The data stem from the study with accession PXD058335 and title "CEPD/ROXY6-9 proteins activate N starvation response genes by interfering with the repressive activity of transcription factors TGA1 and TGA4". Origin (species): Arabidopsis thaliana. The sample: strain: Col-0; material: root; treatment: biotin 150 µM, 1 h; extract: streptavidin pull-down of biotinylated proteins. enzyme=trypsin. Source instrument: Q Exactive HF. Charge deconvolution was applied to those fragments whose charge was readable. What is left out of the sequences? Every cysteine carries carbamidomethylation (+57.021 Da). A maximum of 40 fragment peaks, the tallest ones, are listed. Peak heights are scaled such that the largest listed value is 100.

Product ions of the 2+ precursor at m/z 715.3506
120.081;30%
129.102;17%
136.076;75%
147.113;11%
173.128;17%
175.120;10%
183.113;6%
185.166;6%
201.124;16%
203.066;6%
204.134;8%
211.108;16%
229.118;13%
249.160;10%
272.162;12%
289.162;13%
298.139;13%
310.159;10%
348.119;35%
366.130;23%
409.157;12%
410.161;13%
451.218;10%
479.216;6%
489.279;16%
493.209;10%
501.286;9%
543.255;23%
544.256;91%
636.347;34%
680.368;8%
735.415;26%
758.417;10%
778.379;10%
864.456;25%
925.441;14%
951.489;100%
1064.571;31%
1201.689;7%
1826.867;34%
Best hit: N[Deamidated]SYLSEVFSIGGR (98%)
PTMs: deamidation on N1
Formula: C63H96N16O22
Theoretical neutral mass: 1428.6885 Da
Mass error: -1.3 ppm
Bonds covered: 9 of 12
Source protein: MATH domain-containing protein (At3g20370, A0A384KW99)
Fragment matches: 120.081 immonium F; 136.076 immonium Y; 173.128 LS-CO internal; 175.120 y1; 183.113 LS-H2O internal; 201.124 LS internal; 203.066 b2; 211.108 EV-H2O internal; 229.118 EV internal; 289.162 y3; 348.119 b3-H2O; 366.130 b3; 451.218 a4; 479.216 b4; 489.279 y5; 636.347 y6; 735.415 y7; 864.456 y8; 951.489 y9; 1064.571 y10